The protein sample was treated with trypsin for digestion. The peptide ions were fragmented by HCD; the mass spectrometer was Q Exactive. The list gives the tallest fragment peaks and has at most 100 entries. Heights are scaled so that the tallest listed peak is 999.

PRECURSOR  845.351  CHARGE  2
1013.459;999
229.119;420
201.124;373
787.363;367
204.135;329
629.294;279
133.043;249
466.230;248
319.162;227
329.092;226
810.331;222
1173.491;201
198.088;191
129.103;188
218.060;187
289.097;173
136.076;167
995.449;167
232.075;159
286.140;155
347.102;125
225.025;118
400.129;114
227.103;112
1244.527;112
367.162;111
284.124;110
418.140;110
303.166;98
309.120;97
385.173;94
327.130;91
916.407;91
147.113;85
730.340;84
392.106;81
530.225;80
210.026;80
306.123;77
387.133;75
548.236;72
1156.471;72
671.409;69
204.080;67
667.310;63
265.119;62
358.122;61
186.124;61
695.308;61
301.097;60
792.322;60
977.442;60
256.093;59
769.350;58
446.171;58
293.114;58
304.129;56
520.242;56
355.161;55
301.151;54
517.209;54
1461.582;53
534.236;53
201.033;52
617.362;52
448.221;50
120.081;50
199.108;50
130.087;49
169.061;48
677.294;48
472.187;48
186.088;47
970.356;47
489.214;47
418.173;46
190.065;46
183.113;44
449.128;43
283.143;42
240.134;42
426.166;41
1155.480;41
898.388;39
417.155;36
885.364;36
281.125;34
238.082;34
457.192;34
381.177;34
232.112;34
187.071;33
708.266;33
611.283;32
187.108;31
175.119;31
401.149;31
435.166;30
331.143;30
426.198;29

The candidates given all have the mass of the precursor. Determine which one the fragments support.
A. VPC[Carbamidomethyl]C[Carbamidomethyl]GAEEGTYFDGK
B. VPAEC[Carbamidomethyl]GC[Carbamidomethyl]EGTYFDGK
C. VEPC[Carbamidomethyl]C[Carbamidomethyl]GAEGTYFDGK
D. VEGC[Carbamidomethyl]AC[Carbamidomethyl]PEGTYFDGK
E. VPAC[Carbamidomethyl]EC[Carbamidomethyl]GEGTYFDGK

Answer: D

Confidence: 99%
Fragment annotation:
m/z 1013.459: y9
m/z 229.119: b2
m/z 201.124: a2
m/z 787.363: y7
m/z 204.135: y2
m/z 629.294: y5
m/z 133.043: imm C(cam)
m/z 466.230: y4
m/z 319.162: y3
m/z 329.092: internal-EGC[Carbamidomethyl]-H2O
m/z 1173.491: y10
m/z 129.103: y1-H2O
m/z 218.060: internal-GC[Carbamidomethyl]
m/z 289.097: internal-GC[Carbamidomethyl]A
m/z 136.076: imm Y
m/z 995.449: y9-H2O
m/z 232.075: internal-C[Carbamidomethyl]A
m/z 286.140: b3
m/z 347.102: internal-EGC[Carbamidomethyl]
m/z 227.103: internal-PE
m/z 1244.527: y11
m/z 284.124: internal-PEG
m/z 418.140: internal-EGC[Carbamidomethyl]A
m/z 385.173: internal-PEGT
m/z 916.407: y8
m/z 147.113: y1
m/z 730.340: y6
m/z 392.106: internal-C[Carbamidomethyl]AC[Carbamidomethyl]
m/z 387.133: internal-C[Carbamidomethyl]PE
m/z 548.236: internal-PEGTY
m/z 1156.471: y10-NH3
m/z 204.080: internal-C[Carbamidomethyl]A-CO
m/z 265.119: internal-TY
m/z 186.124: y2-H2O
m/z 695.308: internal-PEGTYF
m/z 769.350: y7-H2O
m/z 446.171: b4
m/z 301.151: y3-H2O
m/z 517.209: b5
m/z 1461.582: y13
m/z 448.221: y4-H2O
m/z 120.081: imm F
m/z 199.108: internal-PE-CO
m/z 130.087: y1-NH3
m/z 169.061: internal-EG-H2O
m/z 489.214: a5
m/z 418.173: a4
m/z 190.065: internal-GC[Carbamidomethyl]-CO
m/z 449.128: internal-GC[Carbamidomethyl]AC[Carbamidomethyl]
m/z 426.166: internal-YFD
m/z 1155.480: y10-H2O
m/z 898.388: y8-H2O
m/z 187.071: internal-EG
m/z 611.283: y5-H2O
m/z 187.108: y2-NH3